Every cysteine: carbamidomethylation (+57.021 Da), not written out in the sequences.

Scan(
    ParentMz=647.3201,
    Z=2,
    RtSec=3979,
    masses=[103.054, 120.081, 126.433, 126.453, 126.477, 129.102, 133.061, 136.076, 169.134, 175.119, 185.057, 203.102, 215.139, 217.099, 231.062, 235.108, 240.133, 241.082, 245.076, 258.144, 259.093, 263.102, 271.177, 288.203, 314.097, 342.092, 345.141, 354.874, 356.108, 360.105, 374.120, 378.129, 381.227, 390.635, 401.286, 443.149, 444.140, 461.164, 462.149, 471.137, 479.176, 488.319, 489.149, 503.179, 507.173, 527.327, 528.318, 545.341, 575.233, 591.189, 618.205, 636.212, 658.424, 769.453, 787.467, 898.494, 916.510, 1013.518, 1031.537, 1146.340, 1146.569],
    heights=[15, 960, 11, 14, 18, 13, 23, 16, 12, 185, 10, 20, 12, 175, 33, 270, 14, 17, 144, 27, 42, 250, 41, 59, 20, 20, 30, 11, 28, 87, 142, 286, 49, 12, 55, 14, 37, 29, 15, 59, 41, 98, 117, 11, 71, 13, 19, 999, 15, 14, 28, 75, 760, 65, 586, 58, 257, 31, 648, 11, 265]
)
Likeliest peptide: FDDEEIGSLLR 0.99
Molecular formula: C56H88N14O21
Calculated mass: 1292.6248 Da
Precursor error: +0.6 ppm
Explained intensity: 91%
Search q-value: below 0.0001
Protein match: Vacuolar aminopeptidase 1 (SMACR_04402, A0A8S8ZKZ4)
Protein positions: 344-354
Species: Sordaria macrospora
Measured neutral mass: 1292.626 Da
Cleavage: one end was not made by the enzyme
Ions assigned: y5 545.341, Imm-F 120.081, y6 658.424, y9 1031.537, y7 787.467, b3 378.129, a2 235.108, y10 1146.569, y8 916.510, b2 263.102, y1 175.119, internal-DE 245.076, internal-DEE 374.120, internal-DDEE 489.149, y4 488.319, internal-DDE 360.105, b5 636.212, b4 507.173, y7-H2O 769.453, y2 288.203, y8-H2O 898.494, y3 401.286, internal-EE 259.093, a4 479.176, y2-NH3 271.177, internal-DD 231.062, y9-H2O 1013.518, internal-DEE-H2O 356.108, b5-H2O 618.205, internal-IGS 258.144, internal-DDE-H2O 342.092, y5-NH3 528.318, internal-EE-H2O 241.082, internal-IGS-H2O 240.133, y5-H2O 527.327

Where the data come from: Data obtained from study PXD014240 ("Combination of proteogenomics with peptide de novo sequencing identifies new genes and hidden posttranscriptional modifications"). Taxonomy: Sordaria macrospora. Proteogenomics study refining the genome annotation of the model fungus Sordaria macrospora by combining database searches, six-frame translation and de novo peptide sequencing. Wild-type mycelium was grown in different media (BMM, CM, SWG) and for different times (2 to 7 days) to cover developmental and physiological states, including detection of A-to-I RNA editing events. Recorded for this sample: strain: R19027 (wild type); genotype: wild type; genome: PRJNA391581; material: mycelium; time: 7 days; medium: BMM liquid medium; method: trypsin digestion, pH 8. Enzyme: trypsin.